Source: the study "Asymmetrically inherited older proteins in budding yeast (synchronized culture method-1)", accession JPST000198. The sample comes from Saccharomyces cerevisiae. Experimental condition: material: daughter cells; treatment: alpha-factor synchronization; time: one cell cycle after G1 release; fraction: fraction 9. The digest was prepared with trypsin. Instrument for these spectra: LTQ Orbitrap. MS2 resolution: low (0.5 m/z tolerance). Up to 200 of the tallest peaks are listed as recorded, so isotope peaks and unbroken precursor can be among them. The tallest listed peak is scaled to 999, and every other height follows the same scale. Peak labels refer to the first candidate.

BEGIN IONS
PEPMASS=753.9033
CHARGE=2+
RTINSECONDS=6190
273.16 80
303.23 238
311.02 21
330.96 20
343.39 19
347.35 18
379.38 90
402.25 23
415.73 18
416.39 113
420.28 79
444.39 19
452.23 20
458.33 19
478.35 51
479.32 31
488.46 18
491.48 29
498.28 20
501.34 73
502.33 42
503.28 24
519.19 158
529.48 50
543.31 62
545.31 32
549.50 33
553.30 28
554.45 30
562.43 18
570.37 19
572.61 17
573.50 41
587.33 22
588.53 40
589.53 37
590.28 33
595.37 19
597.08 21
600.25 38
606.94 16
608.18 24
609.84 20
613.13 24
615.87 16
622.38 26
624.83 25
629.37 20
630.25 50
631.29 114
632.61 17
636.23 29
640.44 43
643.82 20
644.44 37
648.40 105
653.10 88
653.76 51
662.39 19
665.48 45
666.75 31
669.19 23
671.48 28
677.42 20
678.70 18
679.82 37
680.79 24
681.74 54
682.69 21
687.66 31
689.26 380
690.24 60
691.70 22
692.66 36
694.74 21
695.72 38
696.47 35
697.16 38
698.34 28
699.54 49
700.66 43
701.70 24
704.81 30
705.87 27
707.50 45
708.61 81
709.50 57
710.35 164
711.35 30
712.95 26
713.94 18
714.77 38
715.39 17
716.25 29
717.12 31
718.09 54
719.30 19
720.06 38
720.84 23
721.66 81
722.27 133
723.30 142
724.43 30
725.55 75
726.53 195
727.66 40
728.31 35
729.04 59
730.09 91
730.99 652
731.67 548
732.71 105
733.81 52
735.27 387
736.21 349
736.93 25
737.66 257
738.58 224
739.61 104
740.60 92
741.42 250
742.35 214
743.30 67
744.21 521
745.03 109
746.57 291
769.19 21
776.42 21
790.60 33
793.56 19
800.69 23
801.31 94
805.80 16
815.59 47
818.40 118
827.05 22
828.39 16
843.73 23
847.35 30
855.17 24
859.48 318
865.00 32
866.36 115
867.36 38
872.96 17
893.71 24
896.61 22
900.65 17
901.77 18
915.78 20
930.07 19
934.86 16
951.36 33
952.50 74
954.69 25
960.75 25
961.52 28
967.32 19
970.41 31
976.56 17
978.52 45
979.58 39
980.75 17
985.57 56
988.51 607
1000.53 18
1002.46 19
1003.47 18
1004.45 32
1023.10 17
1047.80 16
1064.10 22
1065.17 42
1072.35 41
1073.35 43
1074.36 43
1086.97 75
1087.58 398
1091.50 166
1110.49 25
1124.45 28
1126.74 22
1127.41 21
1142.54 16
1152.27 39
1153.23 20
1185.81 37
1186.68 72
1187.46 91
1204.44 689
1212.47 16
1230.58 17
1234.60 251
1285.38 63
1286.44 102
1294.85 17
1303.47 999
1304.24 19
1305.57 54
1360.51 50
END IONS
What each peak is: 273.16 (b3), 303.23 (y3), 416.39 (y4), 519.19 (b5), 630.25 (b6-H2O), 631.29 (b6-NH3), 648.40 (b6), 689.26 (y6), 690.24 (y6+i), 746.57 (y7), 801.31 (b8-NH3), 818.40 (b8), 859.48 (y8), 988.51 (y9), 1087.58 (y10), 1091.50 (b10), 1187.46 (b11-NH3), 1204.44 (b11), 1234.60 (y11)
Shortlist:
1) NSAFVEIGC(+57.02)LIVGK	firm
Theoretical neutral mass: 1505.7912 Da
Matched intensity: 28%
From protein: Importin beta-like protein KAP122 (KAP122, P32767)
Protein positions: 820-833
Organism: Saccharomyces cerevisiae